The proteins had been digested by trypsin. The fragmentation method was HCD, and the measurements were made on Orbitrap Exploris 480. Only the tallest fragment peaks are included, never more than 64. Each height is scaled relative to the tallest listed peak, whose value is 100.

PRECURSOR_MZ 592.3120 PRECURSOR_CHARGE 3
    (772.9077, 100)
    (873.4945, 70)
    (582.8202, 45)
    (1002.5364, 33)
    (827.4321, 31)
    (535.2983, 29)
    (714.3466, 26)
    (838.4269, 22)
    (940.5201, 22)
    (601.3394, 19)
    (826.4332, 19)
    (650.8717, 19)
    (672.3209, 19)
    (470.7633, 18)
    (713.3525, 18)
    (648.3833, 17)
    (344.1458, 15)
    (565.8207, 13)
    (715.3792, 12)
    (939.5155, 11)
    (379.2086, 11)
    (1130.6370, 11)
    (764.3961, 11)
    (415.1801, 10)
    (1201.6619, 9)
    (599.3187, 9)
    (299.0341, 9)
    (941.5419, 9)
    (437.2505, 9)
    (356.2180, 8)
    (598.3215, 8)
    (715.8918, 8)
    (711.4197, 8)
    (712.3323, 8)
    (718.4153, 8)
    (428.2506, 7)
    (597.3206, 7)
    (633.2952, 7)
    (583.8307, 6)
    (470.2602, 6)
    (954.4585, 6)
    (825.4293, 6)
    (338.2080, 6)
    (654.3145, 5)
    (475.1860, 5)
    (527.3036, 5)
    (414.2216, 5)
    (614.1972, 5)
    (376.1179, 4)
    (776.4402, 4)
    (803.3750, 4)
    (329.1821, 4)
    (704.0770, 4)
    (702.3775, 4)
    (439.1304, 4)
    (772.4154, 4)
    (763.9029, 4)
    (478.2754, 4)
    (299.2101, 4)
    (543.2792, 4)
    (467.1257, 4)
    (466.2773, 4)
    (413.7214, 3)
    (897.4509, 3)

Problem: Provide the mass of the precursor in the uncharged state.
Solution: (m/z − 1.00728) × 3 = 1773.914 Da.

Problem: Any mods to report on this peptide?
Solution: Yes. To report: deamidation on N3.

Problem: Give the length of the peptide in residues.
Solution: A total of 16 residues.

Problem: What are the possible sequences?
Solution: VMN(deam)EVAKEPQLGVFGR 90%

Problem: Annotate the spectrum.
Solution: 299.21 [VAK internal]; 329.18 [AKE internal]; 344.15 [N(deam)EV internal]; 376.12 [MN(deam)E internal]; 379.21 [y3]; 415.18 [N(deam)EVA internal]; 428.25 [EVAK internal]; 437.25 [y8^2+]; 475.19 [b4]; 478.28 [y4]; 535.30 [y5]; 565.82 [y10^2+]; 601.34 [y11^2+]; 648.38 [y6]; 650.87 [y12^2+]; 763.90 [y14-H2O^2+]; 764.40 [y14-NH3^2+]; 772.91 [y14^2+]; 776.44 [y7]; 838.43 [y15^2+]; 873.49 [y8]; 1002.54 [y9]; 1130.64 [y10]; 1201.66 [y11]

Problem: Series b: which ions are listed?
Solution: b4.